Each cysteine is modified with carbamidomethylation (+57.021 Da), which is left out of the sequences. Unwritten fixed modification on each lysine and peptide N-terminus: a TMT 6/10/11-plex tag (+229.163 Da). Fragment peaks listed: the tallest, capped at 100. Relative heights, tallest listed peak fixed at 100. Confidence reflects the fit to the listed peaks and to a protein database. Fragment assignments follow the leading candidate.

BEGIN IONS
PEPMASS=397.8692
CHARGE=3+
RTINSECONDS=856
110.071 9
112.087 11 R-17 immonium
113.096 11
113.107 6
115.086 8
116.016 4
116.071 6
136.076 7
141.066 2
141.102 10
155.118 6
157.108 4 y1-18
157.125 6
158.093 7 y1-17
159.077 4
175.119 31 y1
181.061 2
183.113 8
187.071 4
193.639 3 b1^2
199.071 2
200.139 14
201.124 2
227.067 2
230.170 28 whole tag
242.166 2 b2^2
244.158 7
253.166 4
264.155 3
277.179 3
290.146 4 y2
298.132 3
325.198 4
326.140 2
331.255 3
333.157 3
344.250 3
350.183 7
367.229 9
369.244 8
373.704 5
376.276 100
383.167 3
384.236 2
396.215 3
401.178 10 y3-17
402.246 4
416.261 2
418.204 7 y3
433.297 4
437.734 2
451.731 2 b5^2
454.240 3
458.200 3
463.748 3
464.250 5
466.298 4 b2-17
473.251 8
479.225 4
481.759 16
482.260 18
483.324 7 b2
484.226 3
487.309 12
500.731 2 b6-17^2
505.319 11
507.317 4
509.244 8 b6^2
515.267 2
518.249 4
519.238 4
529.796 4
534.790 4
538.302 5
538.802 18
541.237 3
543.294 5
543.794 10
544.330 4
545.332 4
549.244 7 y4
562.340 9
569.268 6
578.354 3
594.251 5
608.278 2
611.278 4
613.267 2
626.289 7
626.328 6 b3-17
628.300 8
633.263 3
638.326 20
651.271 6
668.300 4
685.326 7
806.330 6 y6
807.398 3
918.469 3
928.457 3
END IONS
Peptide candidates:
* RPCMQDR [99%]
Mods: only the fixed ones | Chemical formula: C44[13C]4H83N16[15N]O14S2

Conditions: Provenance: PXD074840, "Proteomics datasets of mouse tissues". The sample derives from Mus musculus. The sample: strain: C57BL/6N; sex: male and female mixed in TMT set. Proteins were proteolysed with trypsin. Fragmentation was carried out by HCD, with Orbitrap Exploris 240 as the instrument.